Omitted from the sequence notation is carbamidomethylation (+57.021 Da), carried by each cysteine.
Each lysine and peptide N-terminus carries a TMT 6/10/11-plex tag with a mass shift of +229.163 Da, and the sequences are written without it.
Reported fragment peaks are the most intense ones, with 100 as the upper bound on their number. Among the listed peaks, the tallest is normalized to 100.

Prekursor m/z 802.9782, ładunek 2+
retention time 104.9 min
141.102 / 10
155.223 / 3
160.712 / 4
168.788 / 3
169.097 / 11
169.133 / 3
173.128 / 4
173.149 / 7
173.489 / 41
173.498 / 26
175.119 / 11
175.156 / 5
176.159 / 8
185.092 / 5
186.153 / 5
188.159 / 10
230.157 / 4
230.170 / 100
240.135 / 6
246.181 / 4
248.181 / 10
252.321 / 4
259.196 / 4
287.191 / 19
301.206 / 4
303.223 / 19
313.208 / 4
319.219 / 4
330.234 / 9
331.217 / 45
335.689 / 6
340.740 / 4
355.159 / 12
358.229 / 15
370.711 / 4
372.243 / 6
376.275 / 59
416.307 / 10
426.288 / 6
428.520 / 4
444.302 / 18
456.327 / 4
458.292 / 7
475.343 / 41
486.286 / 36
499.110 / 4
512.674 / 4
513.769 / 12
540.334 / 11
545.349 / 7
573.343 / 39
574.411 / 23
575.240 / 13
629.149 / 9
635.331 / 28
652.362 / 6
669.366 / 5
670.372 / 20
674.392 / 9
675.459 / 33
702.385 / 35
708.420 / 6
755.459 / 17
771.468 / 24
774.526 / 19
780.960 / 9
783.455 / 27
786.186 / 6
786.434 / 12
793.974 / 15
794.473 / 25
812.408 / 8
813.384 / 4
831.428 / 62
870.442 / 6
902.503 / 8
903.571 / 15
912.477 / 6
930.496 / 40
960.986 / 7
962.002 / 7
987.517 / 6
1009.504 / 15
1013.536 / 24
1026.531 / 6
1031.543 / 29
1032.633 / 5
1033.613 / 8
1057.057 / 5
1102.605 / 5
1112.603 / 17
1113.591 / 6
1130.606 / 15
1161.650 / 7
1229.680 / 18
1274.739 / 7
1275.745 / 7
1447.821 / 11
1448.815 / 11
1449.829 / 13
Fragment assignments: y1+ = 376.275 | y2+ = 475.343 | y3+ = 574.411 | y4+ = 675.459 | y5+ = 774.526 | y6+ = 903.571 | y8+ = 1161.650 | y9+ = 1274.739 | b1+ = 331.217 | b2+ = 444.302 | b3+ = 573.343 | b4+ = 702.385 | b5+ = 831.428 | b6+ = 930.496 | b7+ = 1031.543 | b8+ = 1130.606 | b9+ = 1229.680 | b2-H2O+ = 426.288 | b7-H2O+ = 1013.536 | b8-H2O+ = 1112.603 | a1+ = 303.223 | a2+ = 416.307 | a3+ = 545.349 | a4+ = 674.392 | a6+ = 902.503 | precursor-H2O++ = 793.974 | cleaved tag = 230.170 | precursor-H2O++ 13C = 794.473 | y9+ 13C = 1275.745
Top candidate: TLEEEVTVVK, 0.99
Formula: C66[13C]8H127N13[15N]2O23
Theoretical neutral mass: 1603.9438 Da
Error: -1.2 ppm
Intensity explained: 53%
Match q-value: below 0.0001
Residues the ladder does not order: none

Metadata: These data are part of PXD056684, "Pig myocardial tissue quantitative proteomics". Derived from Sus scrofa domesticus. Sample details: strain: Large White; material: myocardial tissue. The protein sample was treated with trypsin for digestion. Instrument: Orbitrap Fusion, HCD.